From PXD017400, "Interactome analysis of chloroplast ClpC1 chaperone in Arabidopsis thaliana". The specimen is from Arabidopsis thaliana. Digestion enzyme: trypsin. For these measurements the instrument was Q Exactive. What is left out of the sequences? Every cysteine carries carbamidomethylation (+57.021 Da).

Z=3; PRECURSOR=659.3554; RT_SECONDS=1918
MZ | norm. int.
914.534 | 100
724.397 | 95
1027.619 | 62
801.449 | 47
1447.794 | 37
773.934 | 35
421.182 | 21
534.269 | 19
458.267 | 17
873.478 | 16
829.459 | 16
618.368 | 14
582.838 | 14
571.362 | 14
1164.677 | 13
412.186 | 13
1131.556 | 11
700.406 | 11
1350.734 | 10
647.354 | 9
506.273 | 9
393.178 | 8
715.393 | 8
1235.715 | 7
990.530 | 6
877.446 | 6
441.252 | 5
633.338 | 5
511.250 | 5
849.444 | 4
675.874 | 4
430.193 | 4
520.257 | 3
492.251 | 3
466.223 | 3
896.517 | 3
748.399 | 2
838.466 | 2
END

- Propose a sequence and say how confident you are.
  1) ETAQVPDAHIITELPSVR | near certain

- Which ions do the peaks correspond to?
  {"b4-H2O": 412.186, "internal PDAH": 421.182, "b4": 430.193, "y4-NH3": 441.252, "y4": 458.267, "b9-H2O²⁺": 466.223, "b5-H2O": 511.250, "internal PDAHI": 534.269, "y5": 571.362, "y10²⁺": 582.838, "y11²⁺": 618.368, "internal PDAHII": 647.354, "y12²⁺": 675.874, "y6": 700.406, "y13-H2O²⁺": 715.393, "y13²⁺": 724.397, "y14²⁺": 773.934, "y7": 801.449, "y15-NH3²⁺": 829.459, "y16²⁺": 873.478, "y8-H2O": 896.517, "y8": 914.534, "y9": 1027.619, "y10": 1164.677, "y11": 1235.715, "y12": 1350.734, "y13": 1447.794}

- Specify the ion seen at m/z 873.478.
  m/z 873.478, ion y16²⁺, the last 16 residues (AQVPDAHIITELPSVR), charge 2+.